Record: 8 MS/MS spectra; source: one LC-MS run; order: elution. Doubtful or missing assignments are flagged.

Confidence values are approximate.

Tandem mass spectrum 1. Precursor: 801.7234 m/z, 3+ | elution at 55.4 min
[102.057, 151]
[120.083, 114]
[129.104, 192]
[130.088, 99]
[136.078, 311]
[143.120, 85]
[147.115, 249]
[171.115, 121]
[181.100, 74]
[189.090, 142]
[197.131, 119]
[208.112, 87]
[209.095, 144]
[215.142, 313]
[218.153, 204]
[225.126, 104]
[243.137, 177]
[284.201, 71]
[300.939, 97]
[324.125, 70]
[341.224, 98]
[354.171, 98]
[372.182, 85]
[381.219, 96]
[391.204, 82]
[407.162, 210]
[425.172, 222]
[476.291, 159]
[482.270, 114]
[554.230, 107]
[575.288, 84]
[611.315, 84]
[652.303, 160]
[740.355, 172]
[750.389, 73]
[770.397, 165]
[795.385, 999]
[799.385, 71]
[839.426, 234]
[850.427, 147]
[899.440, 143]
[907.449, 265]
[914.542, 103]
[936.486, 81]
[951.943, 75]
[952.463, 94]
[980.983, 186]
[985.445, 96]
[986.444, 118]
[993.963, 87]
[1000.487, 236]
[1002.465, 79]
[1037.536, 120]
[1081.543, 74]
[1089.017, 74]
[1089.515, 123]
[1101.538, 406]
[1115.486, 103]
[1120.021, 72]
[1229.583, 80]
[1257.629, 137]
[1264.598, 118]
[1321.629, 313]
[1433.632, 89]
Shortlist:
- QPDTFNAERFDEIVEETYAK picked at isotope +1 (98%)
Ions assigned: imm. E 102.057 | imm. F 120.083 | y1-H2O 129.104 | y1-NH3 130.088 | imm. Y 136.078 | y1 147.115 | b2-H2O 208.112 | b2-NH3 209.095 | int(EI-CO) 215.142 | y2 218.153 | int(EI-H2O) 225.126 | int(EI) 243.137 | b3-NH3 324.125 | y3 381.219 | b4-NH3 425.172 | y4 482.270 | y5 611.315 | b11-H2O 2+ 652.303 | y6 740.355 | y12 2+ 750.389 | parent-H2O 3+ 795.385 | y7 839.426 | y14 2+ 850.427 | y15 2+ 907.449 | b16-H2O 2+ 951.943 | y16 2+ 980.983 | b17-H2O 2+ 1002.465 | y18 2+ 1089.017 | y18 2+ isotope 1089.515 | b19-NH3 2+ 1120.021 | b12-NH3 1433.632

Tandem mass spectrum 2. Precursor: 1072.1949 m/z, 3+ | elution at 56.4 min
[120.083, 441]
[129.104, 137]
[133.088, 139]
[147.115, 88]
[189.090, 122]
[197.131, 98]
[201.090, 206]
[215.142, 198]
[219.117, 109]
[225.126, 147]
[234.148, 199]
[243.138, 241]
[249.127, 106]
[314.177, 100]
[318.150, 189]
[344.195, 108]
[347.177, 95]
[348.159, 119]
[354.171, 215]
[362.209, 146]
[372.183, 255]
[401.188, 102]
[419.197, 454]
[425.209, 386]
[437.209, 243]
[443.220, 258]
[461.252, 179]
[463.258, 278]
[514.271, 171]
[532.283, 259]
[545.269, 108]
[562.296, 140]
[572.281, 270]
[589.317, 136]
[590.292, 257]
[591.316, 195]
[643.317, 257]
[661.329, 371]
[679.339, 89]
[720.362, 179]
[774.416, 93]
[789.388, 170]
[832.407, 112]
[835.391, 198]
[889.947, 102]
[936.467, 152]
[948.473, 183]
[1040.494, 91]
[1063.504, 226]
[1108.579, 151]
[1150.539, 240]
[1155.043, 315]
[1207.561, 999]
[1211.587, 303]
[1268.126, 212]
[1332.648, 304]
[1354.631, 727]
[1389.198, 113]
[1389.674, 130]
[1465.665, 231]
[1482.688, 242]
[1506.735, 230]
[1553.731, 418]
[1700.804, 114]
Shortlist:
- STFTIELLNDDADGSKPTAEYIQDQWQK picked at isotope +1 (90%)
Ions assigned: imm. F 120.083 | y1-H2O 129.104 | y1 147.115 | b2 189.090 | b3-H2O 318.150 | int(FTI) 362.209 | b4-H2O 419.197 | b4 437.209 | y3 461.252 | int(TFTI) 463.258 | b5-H2O 532.283 | y4-NH3 572.281 | y4 589.317 | b6-H2O 661.329 | b6 679.339 | b7-H2O 774.416 | y6 832.407 | y15 2+ 889.947 | y18 2+ 1040.494 | y20 2+ 1155.043 | y21 2+ 1211.587 | y22 2+ 1268.126 | y23 2+ 1332.648 | y24 2+ 1389.198 | y12 1506.735

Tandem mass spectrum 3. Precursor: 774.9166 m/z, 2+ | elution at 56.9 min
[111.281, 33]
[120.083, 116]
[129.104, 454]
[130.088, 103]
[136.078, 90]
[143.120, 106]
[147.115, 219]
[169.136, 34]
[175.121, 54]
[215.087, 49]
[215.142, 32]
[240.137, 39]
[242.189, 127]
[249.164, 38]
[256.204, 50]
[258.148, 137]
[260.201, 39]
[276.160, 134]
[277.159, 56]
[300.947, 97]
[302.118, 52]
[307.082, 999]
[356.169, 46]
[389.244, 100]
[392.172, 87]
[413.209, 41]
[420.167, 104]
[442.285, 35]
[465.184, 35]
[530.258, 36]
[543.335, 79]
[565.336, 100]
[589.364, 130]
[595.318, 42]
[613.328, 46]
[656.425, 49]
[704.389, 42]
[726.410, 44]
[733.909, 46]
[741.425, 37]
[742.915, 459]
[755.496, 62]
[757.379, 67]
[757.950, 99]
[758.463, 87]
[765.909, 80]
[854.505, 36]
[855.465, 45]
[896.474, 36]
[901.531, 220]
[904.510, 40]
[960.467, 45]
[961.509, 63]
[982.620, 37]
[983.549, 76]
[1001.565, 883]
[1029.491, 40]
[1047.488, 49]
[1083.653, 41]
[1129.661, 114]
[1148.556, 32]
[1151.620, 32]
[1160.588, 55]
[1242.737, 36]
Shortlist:
- (fo)-MM(ox)IKPSIDSLLEK (65%)
- (fo)-M(ox)MIKPSIDSLLEK (20%)
Same sequence; the site is what is uncertain.
Ions assigned, assuming the first: y1-H2O 129.104 | y1-NH3 130.088 | y1 147.115 | int(IK) 242.189 | y2-H2O 258.148 | y2 276.160 | b2 307.082 | b3-CH4SO 356.169 | y3 389.244 | a3 392.172 | int(PSID) 413.209 | b3 420.167 | b4-H2O 530.258 | y10 2+ 565.336 | y5 589.364 | int(PSIDSL) 613.328 | y6 704.389 | parent-CH4SO 2+ 742.915 | parent-H2O 2+ 765.909 | y8 904.510 | b8 960.467 | y9-H2O 983.549 | y9 1001.565 | b9-H2O 1029.491 | y10 1129.661 | b10 1160.588 | y11 1242.737

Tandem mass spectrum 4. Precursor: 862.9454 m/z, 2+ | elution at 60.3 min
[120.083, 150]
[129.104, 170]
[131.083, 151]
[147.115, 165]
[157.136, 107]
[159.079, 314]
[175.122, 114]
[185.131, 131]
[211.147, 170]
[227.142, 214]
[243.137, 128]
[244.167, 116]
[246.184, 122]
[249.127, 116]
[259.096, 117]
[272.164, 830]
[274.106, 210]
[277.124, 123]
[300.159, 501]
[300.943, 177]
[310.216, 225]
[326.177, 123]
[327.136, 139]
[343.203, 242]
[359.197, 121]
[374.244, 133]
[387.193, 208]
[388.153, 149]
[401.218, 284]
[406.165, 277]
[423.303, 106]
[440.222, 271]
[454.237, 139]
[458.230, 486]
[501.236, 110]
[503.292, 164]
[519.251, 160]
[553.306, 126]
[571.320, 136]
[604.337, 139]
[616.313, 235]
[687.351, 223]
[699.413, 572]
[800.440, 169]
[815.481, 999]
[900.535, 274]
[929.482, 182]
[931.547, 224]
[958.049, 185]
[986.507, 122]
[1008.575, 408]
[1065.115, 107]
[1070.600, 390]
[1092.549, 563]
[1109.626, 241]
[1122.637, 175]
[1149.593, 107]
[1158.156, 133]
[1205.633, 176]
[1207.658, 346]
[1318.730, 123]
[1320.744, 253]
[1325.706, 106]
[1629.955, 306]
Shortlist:
- EFELIYELASQPER picked at isotope +1 (99%)
Ions assigned: imm. F 120.083 | y1 175.122 | a2 249.127 | int(LAS) 272.164 | b2 277.124 | b3-H2O 388.153 | y3 401.218 | b3 406.165 | b4-H2O 501.236 | int(FELI) 503.292 | b4 519.251 | y5 616.313 | y6 687.351 | y7 800.440 | y8 929.482 | y9 1092.549 | y10 1205.633 | y11 1318.730

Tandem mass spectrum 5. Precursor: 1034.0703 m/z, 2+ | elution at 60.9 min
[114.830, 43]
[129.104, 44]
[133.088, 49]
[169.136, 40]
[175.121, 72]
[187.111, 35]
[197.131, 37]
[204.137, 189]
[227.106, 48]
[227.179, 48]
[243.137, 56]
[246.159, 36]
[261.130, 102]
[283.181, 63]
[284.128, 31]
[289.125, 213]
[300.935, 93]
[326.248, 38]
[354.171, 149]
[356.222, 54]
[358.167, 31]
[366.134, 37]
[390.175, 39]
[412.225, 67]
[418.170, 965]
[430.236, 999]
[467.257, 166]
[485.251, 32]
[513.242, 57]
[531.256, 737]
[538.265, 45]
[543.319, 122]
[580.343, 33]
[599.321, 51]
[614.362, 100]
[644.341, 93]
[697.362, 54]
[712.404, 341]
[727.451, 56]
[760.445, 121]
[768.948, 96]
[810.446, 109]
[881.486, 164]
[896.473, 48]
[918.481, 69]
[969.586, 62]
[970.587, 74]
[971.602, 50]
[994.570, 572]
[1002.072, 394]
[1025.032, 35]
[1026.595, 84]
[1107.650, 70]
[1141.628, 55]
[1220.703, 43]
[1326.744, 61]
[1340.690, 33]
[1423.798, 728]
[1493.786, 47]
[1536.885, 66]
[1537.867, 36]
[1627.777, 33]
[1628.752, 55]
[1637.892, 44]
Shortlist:
- (fo)-M(ox)IELLPGKDGLEIALPEGK (90%)
Ions assigned: y1-H2O 129.104 | y2-NH3 187.111 | y2 204.137 | int(PE) 227.106 | int(LL) 227.179 | int(IE) 243.137 | a2 261.130 | int(PGK) 283.181 | int(PEG) 284.128 | b2 289.125 | b3-CH4SO 354.171 | int(IEL) 356.222 | a3 390.175 | y4-H2O 412.225 | b3 418.170 | y4 430.236 | b4-CH4SO 467.257 | b4-H2O 513.242 | b4 531.256 | y5 543.319 | b5-CH4SO 580.343 | y6 614.362 | b5 644.341 | y14 2+ 712.404 | y7 727.451 | y15 2+ 768.948 | b15-H2O 2+ 810.446 | parent-CH4SO 2+ 1002.072 | y10 1026.595 | y11 1141.628 | y13 1326.744 | b12 1340.690 | y14 1423.798 | y15 1536.885 | b15 1637.892

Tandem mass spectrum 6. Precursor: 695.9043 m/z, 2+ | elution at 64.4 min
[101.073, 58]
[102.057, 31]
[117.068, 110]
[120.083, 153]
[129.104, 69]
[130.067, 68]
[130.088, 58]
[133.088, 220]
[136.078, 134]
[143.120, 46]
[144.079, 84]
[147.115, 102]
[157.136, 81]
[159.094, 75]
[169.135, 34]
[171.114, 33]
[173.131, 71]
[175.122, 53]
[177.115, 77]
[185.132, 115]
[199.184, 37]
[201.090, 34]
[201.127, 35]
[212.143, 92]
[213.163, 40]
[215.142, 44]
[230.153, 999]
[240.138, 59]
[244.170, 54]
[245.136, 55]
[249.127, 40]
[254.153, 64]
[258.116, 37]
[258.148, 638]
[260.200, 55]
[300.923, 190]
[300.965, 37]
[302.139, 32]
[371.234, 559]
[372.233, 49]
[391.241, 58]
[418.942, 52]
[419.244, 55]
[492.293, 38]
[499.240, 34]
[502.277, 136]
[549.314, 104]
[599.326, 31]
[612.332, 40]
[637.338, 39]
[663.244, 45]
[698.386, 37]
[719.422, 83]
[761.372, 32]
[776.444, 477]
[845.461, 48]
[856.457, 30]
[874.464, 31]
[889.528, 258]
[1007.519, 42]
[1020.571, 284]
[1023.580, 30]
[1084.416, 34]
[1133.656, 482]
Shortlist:
- (cam)-SILMLGGIGTMLK (70%)
Ions assigned: a1 117.068 | y1-H2O 129.104 | y1-NH3 130.088 | int(LG-CO) 143.120 | y1 147.115 | int(LG) 171.114 | a2 230.153 | b2-H2O 240.138 | int(LM) 245.136 | b2 258.148 | y2 260.200 | b3 371.234 | y3 391.241 | y4 492.293 | b4 502.277 | y5 549.314 | y7 719.422 | y8 776.444 | y9 889.528 | y10 1020.571 | y11 1133.656

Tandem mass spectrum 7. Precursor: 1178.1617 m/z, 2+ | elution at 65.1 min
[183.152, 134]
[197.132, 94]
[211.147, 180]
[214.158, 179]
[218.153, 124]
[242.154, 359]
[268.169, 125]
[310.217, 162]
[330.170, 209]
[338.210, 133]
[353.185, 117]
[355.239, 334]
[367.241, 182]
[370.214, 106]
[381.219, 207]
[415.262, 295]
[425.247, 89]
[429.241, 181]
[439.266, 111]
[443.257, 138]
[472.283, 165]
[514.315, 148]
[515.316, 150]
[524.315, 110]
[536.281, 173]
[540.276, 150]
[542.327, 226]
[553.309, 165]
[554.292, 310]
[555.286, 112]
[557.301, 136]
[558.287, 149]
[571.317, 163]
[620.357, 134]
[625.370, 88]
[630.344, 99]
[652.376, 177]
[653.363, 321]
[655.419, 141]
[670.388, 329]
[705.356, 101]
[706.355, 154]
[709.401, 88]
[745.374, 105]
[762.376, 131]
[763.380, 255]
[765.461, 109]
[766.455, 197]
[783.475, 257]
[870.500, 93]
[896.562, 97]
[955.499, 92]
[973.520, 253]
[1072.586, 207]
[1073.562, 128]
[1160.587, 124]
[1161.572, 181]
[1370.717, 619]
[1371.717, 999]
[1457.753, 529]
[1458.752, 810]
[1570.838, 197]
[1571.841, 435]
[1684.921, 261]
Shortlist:
- QLLTDVLLSPLSSNYNTLYAK picked at isotope +2 (99%)
Ions assigned: a2 214.158 | y2 218.153 | b2 242.154 | int(LTD) 330.170 | b3-NH3 338.210 | b3 355.239 | y3 381.219 | int(LTDV) 429.241 | b4-NH3 439.266 | int(LLTD) 443.257 | b5-H2O 553.309 | b5-NH3 554.292 | b5 571.317 | b6-H2O 652.376 | b6-NH3 653.363 | b6 670.388 | y6 709.401 | b7-H2O 765.461 | b7-NH3 766.455 | b7 783.475 | b8 896.562 | y10 1160.587 | y12 1370.717 | y12 isotope 1371.717 | y13 1457.753 | y13 isotope 1458.752 | y14 1570.838 | y14 isotope 1571.841

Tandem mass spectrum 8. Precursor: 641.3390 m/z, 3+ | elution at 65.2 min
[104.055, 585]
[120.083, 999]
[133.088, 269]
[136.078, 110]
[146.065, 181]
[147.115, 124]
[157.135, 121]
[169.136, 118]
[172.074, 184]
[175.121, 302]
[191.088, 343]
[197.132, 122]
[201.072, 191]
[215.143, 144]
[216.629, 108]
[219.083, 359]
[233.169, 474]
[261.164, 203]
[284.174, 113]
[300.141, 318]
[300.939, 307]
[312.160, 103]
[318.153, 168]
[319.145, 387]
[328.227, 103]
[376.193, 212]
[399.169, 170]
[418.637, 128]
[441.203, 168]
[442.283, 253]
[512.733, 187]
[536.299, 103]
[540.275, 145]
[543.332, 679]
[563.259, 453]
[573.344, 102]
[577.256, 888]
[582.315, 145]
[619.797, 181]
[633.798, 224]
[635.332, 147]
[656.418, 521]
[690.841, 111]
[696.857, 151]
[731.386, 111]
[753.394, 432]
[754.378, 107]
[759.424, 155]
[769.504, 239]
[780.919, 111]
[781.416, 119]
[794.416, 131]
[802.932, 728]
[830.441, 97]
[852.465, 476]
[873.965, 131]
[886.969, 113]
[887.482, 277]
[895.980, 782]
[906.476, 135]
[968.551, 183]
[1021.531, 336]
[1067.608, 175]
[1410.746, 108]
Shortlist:
- MSVVINDLNEIITGPLR, carrying a calcium ion in place of two protons (+37.947 Da) at an undetermined site (90%)
Ions assigned: imm. M 104.055 | y1 175.121 | a2 191.088 | int(IT-H2O) 197.132 | b2-H2O 201.072 | int(IT) 215.143 | b2 219.083 | b3-H2O 300.141 | b3 318.153 | int(IIT) 328.227 | y4 442.283 | y5 543.332 | parent-H2O 3+ 635.332 | y6 656.418 | y12 2+ 696.857 | y13 2+ 753.394 | y7 769.504 | y14-NH3 2+ 794.416 | y14 2+ 802.932 | y15 2+ 852.465 | y16-H2O 2+ 886.969 | y16 2+ 895.980

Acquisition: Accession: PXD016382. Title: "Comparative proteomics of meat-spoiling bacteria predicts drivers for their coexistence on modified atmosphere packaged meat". Conditions of this sample: material: bacterial cells; medium: meat simulation medium; time: exponential growth phase. Protein cleavage by trypsin. Spectra were recorded on Q Exactive HF-X using HCD fragmentation.